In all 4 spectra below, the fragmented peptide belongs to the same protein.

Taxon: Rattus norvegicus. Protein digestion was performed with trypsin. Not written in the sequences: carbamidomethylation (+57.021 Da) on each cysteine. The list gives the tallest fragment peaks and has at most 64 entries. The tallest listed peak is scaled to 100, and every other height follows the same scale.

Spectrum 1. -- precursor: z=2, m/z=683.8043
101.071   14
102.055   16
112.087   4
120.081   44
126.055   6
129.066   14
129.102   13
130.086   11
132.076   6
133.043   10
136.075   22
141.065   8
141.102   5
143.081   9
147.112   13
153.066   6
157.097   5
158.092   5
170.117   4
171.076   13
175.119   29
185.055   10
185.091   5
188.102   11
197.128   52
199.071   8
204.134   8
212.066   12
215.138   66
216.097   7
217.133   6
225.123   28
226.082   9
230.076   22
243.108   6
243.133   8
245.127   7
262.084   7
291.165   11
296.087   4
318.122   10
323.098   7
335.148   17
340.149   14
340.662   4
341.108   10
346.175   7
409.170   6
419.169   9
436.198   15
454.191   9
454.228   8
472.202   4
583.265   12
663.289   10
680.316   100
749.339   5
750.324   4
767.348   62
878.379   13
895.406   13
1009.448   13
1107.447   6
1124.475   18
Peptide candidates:
1. ELDNQSPFTCR [99%]
Ion assignments:
101.071   14 <imm. Q>
102.055   16 <a1>
112.087   4 <imm. R-NH3>
120.081   44 <imm. F>
126.055   6 <?>
129.066   14 <?>
129.102   13 <?>
130.086   11 <?>
132.076   6 <?>
133.043   10 <imm. C(cam)>
136.075   22 <?>
141.065   8 <?>
141.102   5 <?>
143.081   9 <?>
147.112   13 <?>
153.066   6 <?>
157.097   5 <internal SP-CO>
158.092   5 <y1-NH3>
170.117   4 <?>
171.076   13 <?>
175.119   29 <y1>
185.055   10 <?>
185.091   5 <internal SP>
188.102   11 <internal QS-CO>
197.128   52 <?>
199.071   8 <?>
204.134   8 <?>
212.066   12 <?>
215.138   66 <a2>
216.097   7 <internal QS>
217.133   6 <internal PF-CO>
225.123   28 <b2-H2O>
226.082   9 <?>
230.076   22 <internal DN>
243.108   6 <internal NQ>
243.133   8 <b2>
245.127   7 <internal PF>
262.084   7 <internal TC>
291.165   11 <?>
296.087   4 <?>
318.122   10 <y2-NH3>
323.098   7 <?>
335.148   17 <y2>
340.149   14 <b3-H2O>
340.662   4 <y5(2+)>
341.108   10 <?>
346.175   7 <internal PFT>
409.170   6 <?>
419.169   9 <y3-NH3>
436.198   15 <y3>
454.191   9 <b4-H2O>
454.228   8 <?>
472.202   4 <b4>
583.265   12 <y4>
663.289   10 <y5-NH3>
680.316   100 <y5>
749.339   5 <y6-H2O>
750.324   4 <y6-NH3>
767.348   62 <y6>
878.379   13 <y7-NH3>
895.406   13 <y7>
1009.448   13 <y8>
1107.447   6 <y9-NH3>
1124.475   18 <y9>

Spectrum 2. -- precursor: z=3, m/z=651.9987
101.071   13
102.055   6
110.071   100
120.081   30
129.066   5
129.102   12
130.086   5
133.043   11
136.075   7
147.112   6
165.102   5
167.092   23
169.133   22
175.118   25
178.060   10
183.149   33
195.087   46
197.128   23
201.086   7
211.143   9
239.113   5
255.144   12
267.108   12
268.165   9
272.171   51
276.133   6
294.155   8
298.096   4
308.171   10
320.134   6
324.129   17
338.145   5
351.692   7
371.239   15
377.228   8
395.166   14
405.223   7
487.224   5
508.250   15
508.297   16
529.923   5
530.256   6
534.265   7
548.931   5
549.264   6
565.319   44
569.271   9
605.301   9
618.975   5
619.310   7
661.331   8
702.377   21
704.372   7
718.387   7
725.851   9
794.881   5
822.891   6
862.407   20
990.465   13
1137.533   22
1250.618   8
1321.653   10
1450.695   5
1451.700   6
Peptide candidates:
1. VPLGHEAIFQCHGHVPR [99%]
Ion assignments:
101.071   13 <imm. Q>
102.055   6 <imm. E>
110.071   100 <imm. H>
120.081   30 <imm. F>
129.066   5 <?>
129.102   12 <?>
130.086   5 <?>
133.043   11 <imm. C(cam)>
136.075   7 <?>
147.112   6 <?>
165.102   5 <?>
167.092   23 <internal GH-CO>
169.133   22 <a2>
175.118   25 <y1>
178.060   10 <?>
183.149   33 <internal PL-CO>
195.087   46 <internal GH>
197.128   23 <b2>
201.086   7 <internal EA>
211.143   9 <internal PL>
239.113   5 <internal HE-CO>
255.144   12 <y2-NH3>
267.108   12 <internal HE>
268.165   9 <internal PLG>
272.171   51 <y2>
276.133   6 <internal FQ>
294.155   8 <internal GHV>
298.096   4 <internal CH>
308.171   10 <internal LGH>
320.134   6 <internal HEA-H2O>
324.129   17 <internal GHE>
338.145   5 <internal HEA>
351.692   7 <y6(2+)>
371.239   15 <y3>
377.228   8 <?>
395.166   14 <internal GHEA>
405.223   7 <internal PLGH>
487.224   5 <y8-NH3(2+)>
508.250   15 <?>
508.297   16 <y4>
529.923   5 <?>
530.256   6 <?>
534.265   7 <internal PLGHE>
548.931   5 <y14(3+)>
549.264   6 <y14(3+) M+1>
565.319   44 <y5>
569.271   9 <y9(2+)>
605.301   9 <internal PLGHEA>
618.975   5 <y16(3+)>
619.310   7 <y16(3+) M+1>
661.331   8 <y11(2+)>
702.377   21 <y6>
704.372   7 <b7>
718.387   7 <?>
725.851   9 <y12(2+)>
794.881   5 <?>
822.891   6 <y14(2+)>
862.407   20 <y7>
990.465   13 <y8>
1137.533   22 <y9>
1250.618   8 <y10>
1321.653   10 <y11>
1450.695   5 <y12>
1451.700   6 <y12 M+1>

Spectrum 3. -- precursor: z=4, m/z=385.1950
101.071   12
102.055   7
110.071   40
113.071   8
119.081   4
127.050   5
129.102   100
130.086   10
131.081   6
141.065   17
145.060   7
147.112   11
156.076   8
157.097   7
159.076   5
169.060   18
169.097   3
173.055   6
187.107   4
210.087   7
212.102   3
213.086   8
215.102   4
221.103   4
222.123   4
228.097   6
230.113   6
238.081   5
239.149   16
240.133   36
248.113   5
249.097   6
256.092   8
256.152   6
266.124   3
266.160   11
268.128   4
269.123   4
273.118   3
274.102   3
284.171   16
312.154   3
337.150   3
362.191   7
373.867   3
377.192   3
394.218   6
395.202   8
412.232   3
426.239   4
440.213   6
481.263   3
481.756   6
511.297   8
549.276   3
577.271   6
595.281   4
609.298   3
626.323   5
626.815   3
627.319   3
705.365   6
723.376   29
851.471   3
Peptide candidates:
1. EGVDGTQKPDVQHK [99%]
Ion assignments:
101.071   12 <imm. Q>
102.055   7 <a1>
110.071   40 <imm. H>
113.071   8 <?>
119.081   4 <?>
127.050   5 <?>
129.102   100 <y1-H2O>
130.086   10 <y1-NH3>
131.081   6 <?>
141.065   17 <?>
145.060   7 <?>
147.112   11 <y1>
156.076   8 <?>
157.097   7 <?>
159.076   5 <a2>
169.060   18 <b2-H2O>
169.097   3 <?>
173.055   6 <?>
187.107   4 <?>
210.087   7 <?>
212.102   3 <?>
213.086   8 <?>
215.102   4 <?>
221.103   4 <?>
222.123   4 <?>
228.097   6 <?>
230.113   6 <?>
238.081   5 <?>
239.149   16 <?>
240.133   36 <?>
248.113   5 <?>
249.097   6 <?>
256.092   8 <internal DGT-H2O>
256.152   6 <y4(2+)>
266.124   3 <?>
266.160   11 <y2-H2O>
268.128   4 <b3-H2O>
269.123   4 <?>
273.118   3 <?>
274.102   3 <internal DGT>
284.171   16 <y2>
312.154   3 <internal PDV>
337.150   3 <?>
362.191   7 <y6(2+)>
373.867   3 <?>
377.192   3 <?>
394.218   6 <y3-H2O>
395.202   8 <y3-NH3>
412.232   3 <y3>
426.239   4 <y7(2+)>
440.213   6 <internal PDVQ>
481.263   3 <y8-H2O(2+)>
481.756   6 <y8-NH3(2+)>
511.297   8 <y4>
549.276   3 <?>
577.271   6 <internal PDVQH>
595.281   4 <?>
609.298   3 <y5-NH3>
626.323   5 <y5>
626.815   3 <y11(2+)>
627.319   3 <y11(2+) M+1>
705.365   6 <y6-H2O>
723.376   29 <y6>
851.471   3 <y7>

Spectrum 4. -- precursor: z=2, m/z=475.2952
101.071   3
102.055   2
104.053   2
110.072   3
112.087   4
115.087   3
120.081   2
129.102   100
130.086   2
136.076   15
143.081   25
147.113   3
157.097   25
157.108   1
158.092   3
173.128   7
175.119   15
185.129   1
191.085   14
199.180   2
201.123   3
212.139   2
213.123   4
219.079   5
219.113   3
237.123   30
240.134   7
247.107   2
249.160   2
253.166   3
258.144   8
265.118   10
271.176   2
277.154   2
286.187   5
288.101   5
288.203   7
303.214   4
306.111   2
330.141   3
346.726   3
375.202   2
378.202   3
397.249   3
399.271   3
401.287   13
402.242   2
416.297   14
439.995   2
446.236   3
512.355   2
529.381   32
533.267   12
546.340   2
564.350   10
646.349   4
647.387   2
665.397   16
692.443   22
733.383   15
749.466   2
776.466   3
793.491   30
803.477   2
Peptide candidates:
1. GVTYLLRK [99%]
Ion assignments:
101.071   3 <?>
102.055   2 <?>
104.053   2 <?>
110.072   3 <?>
112.087   4 <imm. R-NH3>
115.087   3 <?>
120.081   2 <?>
129.102   100 <a2>
130.086   2 <y1-NH3>
136.076   15 <imm. Y>
143.081   25 <?>
147.113   3 <y1>
157.097   25 <b2>
157.108   1 <?>
158.092   3 <?>
173.128   7 <internal VT-CO>
175.119   15 <?>
185.129   1 <?>
191.085   14 <?>
199.180   2 <?>
201.123   3 <internal VT>
212.139   2 <?>
213.123   4 <?>
219.079   5 <?>
219.113   3 <?>
237.123   30 <internal TY-CO>
240.134   7 <b3-H2O>
247.107   2 <internal TY-H2O>
249.160   2 <internal YL-CO>
253.166   3 <?>
258.144   8 <b3>
265.118   10 <internal TY>
271.176   2 <?>
277.154   2 <internal YL>
286.187   5 <y2-NH3>
288.101   5 <?>
288.203   7 <?>
303.214   4 <y2>
306.111   2 <?>
330.141   3 <?>
346.726   3 <y5(2+)>
375.202   2 <?>
378.202   3 <internal TYL>
397.249   3 <y6(2+)>
399.271   3 <y3-NH3>
401.287   13 <?>
402.242   2 <b7(2+)>
416.297   14 <y3>
439.995   2 <?>
446.236   3 <?>
512.355   2 <y4-NH3>
529.381   32 <y4>
533.267   12 <?>
546.340   2 <internal YLLR>
564.350   10 <?>
646.349   4 <?>
647.387   2 <?>
665.397   16 <?>
692.443   22 <y5>
733.383   15 <?>
749.466   2 <?>
776.466   3 <y6-NH3>
793.491   30 <y6>
803.477   2 <b7>

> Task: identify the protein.
Alpha-1B-glycoprotein (A1bg, Q9EPH1).

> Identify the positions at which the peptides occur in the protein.
GVTYLLRK (159-166), EGVDGTQKPDVQHK (167-180), ELDNQSPFTCR (283-293), VPLGHEAIFQCHGHVPR (431-447).

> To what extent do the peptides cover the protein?
The peptides include 50 of the 513 residues of the protein (10%).